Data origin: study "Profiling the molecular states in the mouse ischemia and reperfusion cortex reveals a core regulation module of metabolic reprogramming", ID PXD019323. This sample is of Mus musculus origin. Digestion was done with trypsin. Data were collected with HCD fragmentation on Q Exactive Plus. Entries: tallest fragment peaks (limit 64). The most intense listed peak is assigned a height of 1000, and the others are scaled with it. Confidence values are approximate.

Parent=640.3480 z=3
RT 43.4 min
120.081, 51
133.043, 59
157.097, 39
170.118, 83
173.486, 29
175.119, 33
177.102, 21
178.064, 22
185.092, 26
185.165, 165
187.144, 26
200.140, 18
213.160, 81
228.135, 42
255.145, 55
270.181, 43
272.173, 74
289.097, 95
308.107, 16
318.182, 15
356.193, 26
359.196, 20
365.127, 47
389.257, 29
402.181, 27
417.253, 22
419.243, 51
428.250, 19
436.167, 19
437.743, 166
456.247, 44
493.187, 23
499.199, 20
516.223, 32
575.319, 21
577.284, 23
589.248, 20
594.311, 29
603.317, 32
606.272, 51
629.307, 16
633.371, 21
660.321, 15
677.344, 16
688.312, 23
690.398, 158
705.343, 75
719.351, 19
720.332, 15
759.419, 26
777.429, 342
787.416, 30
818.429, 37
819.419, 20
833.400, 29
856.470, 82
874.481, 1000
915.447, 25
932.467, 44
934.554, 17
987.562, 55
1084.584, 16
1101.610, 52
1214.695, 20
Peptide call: VLGFC[Carbamidomethyl]QLNLPSGK[hydroxyisobutyryl]FPR
Est. probability: 0.90
PTMs: carbamidomethylation on C5 and hydroxyisobutyrylation on K13
Molecular formula: C88H139N23O23S
Mass error: +4.5 ppm
Explained intensity: 87%
Taxon: Mus musculus
Neutral mass: 1918.022 Da
Order taken from the database: V1-L2
Explained peaks:
120.081, 51 immonium F
133.043, 59 immonium C(cam)
157.097, 39 internal PS-CO
170.118, 83 none
173.486, 29 none
175.119, 33 y1
177.102, 21 none
178.064, 22 none
185.092, 26 internal PS
185.165, 165 a2
187.144, 26 none
200.140, 18 internal LN-CO
213.160, 81 b2
228.135, 42 internal LN
255.145, 55 y2-NH3
270.181, 43 b3
272.173, 74 y2
289.097, 95 internal C[Carbamidomethyl]Q
308.107, 16 internal FC[Carbamidomethyl]
318.182, 15 internal LGF
356.193, 26 internal QLN
359.196, 20 internal SGK[hydroxyisobutyryl]
365.127, 47 internal GFC[Carbamidomethyl]
389.257, 29 a4
402.181, 27 internal C[Carbamidomethyl]QL
417.253, 22 b4
419.243, 51 y3
428.250, 19 none
436.167, 19 internal FC[Carbamidomethyl]Q
437.743, 166 y7 2+
456.247, 44 internal PSGK[hydroxyisobutyryl]
493.187, 23 internal GFC[Carbamidomethyl]Q
499.199, 20 none
516.223, 32 internal C[Carbamidomethyl]QLN
575.319, 21 none
577.284, 23 b5
589.248, 20 none
594.311, 29 none
603.317, 32 internal PSGK[hydroxyisobutyryl]F
606.272, 51 none
629.307, 16 none
633.371, 21 y4
660.321, 15 none
677.344, 16 a6
688.312, 23 b6-NH3
690.398, 158 y5
705.343, 75 b6
719.351, 19 none
720.332, 15 none
759.419, 26 y6-H2O
777.429, 342 y6
787.416, 30 none
818.429, 37 b7
819.419, 20 none
833.400, 29 none
856.470, 82 y7-H2O
874.481, 1000 y7
915.447, 25 b8-NH3
932.467, 44 b8
934.554, 17 none
987.562, 55 y8
1084.584, 16 y9-NH3
1101.610, 52 y9
1214.695, 20 y10